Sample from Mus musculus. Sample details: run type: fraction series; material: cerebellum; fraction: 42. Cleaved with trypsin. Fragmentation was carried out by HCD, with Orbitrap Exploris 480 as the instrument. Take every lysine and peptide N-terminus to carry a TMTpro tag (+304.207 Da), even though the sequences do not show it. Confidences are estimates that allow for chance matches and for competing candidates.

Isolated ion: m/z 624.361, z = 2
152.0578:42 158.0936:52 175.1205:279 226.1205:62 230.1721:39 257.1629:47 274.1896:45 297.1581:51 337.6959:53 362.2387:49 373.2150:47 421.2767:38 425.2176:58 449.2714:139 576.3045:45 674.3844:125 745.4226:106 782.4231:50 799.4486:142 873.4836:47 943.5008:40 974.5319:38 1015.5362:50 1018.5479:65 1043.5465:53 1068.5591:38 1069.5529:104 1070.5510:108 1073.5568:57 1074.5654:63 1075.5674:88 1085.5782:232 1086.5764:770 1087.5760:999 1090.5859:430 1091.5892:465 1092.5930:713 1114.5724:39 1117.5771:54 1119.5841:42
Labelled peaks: y(1) +R (175.1205), y(2) +V (274.1896), y(7) (799.4486), b(1) +G (362.2387), b(2) +S (449.2714), b(4) +PQ (674.3844), b(5) +A (745.4226), b(6) +Q (873.4836), b(7) +T (974.5319), y(1)-NH3 (158.0936), y(2)-NH3 (257.1629), y(7)-NH3 (782.4231), a(2) (421.2767)
Likeliest peptide: GSPQAQTVR (99%)
Modifications: only the fixed ones; Monoisotopic mass: 1246.6954 Da; Explained intensity: 19%; Backbone bonds with an ion: 7 of 8; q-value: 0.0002; Protein's organism: Mus musculus; Residues whose order the peaks leave open: P3-Q4